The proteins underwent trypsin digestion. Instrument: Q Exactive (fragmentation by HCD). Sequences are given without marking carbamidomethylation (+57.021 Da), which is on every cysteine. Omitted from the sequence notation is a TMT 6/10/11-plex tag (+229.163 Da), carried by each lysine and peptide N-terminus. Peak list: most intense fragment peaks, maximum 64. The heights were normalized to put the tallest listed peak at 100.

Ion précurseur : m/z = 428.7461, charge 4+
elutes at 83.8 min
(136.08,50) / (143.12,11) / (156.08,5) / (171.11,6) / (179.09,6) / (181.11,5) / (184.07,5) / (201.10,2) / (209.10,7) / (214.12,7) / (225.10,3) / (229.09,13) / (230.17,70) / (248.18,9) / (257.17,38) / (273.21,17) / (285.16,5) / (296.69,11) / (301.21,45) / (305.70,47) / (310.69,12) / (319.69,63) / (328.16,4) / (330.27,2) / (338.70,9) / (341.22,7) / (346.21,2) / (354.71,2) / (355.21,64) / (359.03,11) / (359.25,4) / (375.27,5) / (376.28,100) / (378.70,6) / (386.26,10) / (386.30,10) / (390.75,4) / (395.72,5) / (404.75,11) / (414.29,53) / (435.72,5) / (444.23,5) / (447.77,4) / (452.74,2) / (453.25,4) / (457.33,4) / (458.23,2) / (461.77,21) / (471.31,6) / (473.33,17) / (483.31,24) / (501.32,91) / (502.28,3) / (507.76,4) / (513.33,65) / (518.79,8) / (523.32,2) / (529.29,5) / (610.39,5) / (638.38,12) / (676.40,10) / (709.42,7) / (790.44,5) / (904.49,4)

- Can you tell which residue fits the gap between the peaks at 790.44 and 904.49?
  A residue mass of 114.04, that of asparagine (N), matches the observed gap of 114.05.

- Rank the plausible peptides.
    ALSHAVNNYHK (prob. 99%)

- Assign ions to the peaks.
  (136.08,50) immonium Y / (143.12,11) internal-AV-CO / (156.08,5) n/a / (171.11,6) internal-AV / (179.09,6) n/a / (181.11,5) internal-HA-CO / (184.07,5) n/a / (201.10,2) internal-NN-CO / (209.10,7) internal-HA / (214.12,7) internal-VN / (225.10,3) internal-SH / (229.09,13) internal-NN / (230.17,70) tag ion / (248.18,9) n/a / (257.17,38) y2++ / (273.21,17) a1 / (285.16,5) internal-AVN / (296.69,11) n/a / (301.21,45) b1 / (305.70,47) n/a / (310.69,12) b4-H2O++ / (319.69,63) b4++ / (328.16,4) internal-VNN / (330.27,2) n/a / (338.70,9) y3++ / (341.22,7) n/a / (346.21,2) b5-H2O++ / (354.71,2) n/a / (355.21,64) b5++ / (359.03,11) n/a / (359.25,4) y1-NH3 / (375.27,5) n/a / (376.28,100) y1 / (378.70,6) n/a / (386.26,10) n/a / (386.30,10) a2 / (390.75,4) n/a / (395.72,5) y4++ / (404.75,11) b6++ / (414.29,53) b2 / (435.72,5) n/a / (444.23,5) y5-NH3++ / (447.77,4) n/a / (452.74,2) y5++ / (453.25,4) n/a / (457.33,4) n/a / (458.23,2) n/a / (461.77,21) b7++ / (471.31,6) n/a / (473.33,17) a3 / (483.31,24) b3-H2O / (501.32,91) b3 / (502.28,3) y6++ / (507.76,4) n/a / (513.33,65) y2 / (518.79,8) b8++ / (523.32,2) n/a / (529.29,5) y7-NH3++ / (610.39,5) a4 / (638.38,12) b4 / (676.40,10) y3 / (709.42,7) b5 / (790.44,5) y4 / (904.49,4) y5